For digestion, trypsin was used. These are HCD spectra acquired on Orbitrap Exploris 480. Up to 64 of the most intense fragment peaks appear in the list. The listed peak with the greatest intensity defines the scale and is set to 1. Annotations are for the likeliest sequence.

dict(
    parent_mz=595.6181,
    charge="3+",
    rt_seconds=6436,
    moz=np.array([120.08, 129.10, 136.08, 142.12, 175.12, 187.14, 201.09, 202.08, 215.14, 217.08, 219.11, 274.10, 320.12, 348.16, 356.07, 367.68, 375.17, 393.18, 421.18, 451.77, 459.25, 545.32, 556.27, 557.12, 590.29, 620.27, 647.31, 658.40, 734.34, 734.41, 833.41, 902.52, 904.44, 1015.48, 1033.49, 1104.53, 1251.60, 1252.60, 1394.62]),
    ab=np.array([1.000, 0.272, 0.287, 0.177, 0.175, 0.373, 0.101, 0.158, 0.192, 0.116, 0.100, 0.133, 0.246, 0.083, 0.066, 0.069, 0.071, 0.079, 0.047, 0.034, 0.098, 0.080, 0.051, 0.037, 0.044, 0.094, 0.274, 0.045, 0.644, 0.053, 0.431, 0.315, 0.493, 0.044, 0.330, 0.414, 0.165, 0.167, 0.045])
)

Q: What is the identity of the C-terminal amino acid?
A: It is arginine (R).

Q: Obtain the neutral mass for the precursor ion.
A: The value is 1783.832 Da, the product of (m/z − 1.00728) and 3.

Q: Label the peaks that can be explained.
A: 175.12 [y1 +R], 459.25 [y3 +HF], 590.29 [y4 +M], 647.31 [y5 +G], 734.34 [y6 +S], 367.68 [y6²⁺], 833.41 [y7 +V], 904.44 [y8 +A], 1033.49 [y9 +E], 1104.53 [y10 +A], 1251.60 [y11 +F], 215.14 [b2 +IT], 1015.48 [y9-H2O], 187.14 [a2], 201.09 [internal AE], 217.08 [internal TD], 219.11 [internal FA], 274.10 [internal TDG], 320.12 [internal DGF], 348.16 [internal FAE], 120.08 [imm(F)], 1252.60 [y11 iso1]

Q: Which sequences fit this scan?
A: ITDGFFAEAVSGMHFR
Estimated confidence: almost certain

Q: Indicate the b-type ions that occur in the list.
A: b2.

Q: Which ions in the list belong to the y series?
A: y1, y3, y4, y5, y6, y7, y8, y9, y10 and y11.

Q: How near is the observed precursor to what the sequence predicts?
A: Compared with the calculated m/z (595.6190), the error amounts to -1.5 ppm.